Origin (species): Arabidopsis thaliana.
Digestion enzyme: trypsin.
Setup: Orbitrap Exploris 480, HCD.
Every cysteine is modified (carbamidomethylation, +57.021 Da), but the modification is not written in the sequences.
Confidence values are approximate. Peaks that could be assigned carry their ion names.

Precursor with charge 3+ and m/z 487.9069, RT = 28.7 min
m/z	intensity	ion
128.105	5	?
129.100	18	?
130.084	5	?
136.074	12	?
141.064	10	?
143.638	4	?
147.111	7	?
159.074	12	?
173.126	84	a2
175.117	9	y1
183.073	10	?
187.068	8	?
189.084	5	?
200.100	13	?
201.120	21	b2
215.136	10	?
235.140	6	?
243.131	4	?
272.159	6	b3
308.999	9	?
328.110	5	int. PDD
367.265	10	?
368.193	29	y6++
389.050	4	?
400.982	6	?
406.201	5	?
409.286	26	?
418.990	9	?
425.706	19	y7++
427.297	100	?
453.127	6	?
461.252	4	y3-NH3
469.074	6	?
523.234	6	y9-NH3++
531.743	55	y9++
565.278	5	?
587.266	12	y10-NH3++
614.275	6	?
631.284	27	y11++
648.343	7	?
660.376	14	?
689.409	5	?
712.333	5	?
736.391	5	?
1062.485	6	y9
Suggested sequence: SIAQPDDAGERFR (almost certain, 99%)
Chemical formula: C61H96N20O22; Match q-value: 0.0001; Residues whose order the peaks leave open: S1-I2, P5-D6, A8-F12